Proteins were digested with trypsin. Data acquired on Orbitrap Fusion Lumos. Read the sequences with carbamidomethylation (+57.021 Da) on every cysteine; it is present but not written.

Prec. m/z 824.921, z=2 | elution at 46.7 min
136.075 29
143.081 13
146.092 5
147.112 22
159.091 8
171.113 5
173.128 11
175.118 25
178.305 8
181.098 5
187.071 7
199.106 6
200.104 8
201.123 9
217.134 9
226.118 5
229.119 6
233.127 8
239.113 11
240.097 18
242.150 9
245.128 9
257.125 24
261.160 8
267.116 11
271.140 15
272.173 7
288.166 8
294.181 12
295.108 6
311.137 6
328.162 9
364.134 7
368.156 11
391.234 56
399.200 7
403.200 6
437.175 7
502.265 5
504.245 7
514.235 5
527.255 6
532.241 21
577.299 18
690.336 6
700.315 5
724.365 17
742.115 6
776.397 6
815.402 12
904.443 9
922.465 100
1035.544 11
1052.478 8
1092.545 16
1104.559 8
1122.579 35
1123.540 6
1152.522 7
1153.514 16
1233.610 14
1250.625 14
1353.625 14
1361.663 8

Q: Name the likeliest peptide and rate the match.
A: AAQQQSIPTFGEPFK
Est. probability: 0.99

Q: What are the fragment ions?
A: 143.081 (b2); 147.112 (y1); 171.113 (int(PT-CO)); 173.128 (int(SI-CO)); 181.098 (int(PT-H2O)); 187.071 (int(GE)); 199.106 (int(PT)); 200.104 (int(AQ)); 201.123 (int(SI)); 217.134 (int(PF-CO)); 245.128 (int(PF)); 257.125 (int(QQ)); 271.140 (b3); 294.181 (y2); 328.162 (int(AQQ)); 391.234 (y3); 399.200 (b4); 403.200 (int(PTFG)); 502.265 (y4-H2O); 527.255 (b5); 532.241 (int(PTFGE)); 577.299 (y5); 724.365 (y6); 922.465 (y8); 1035.544 (y9); 1104.559 (y10-H2O); 1122.579 (y10); 1233.610 (y11-NH3); 1361.663 (y12-NH3)

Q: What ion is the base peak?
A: m/z 922.465 corresponds to y8, i.e. the last 8 residues (PTFGEPFK), charge 1+.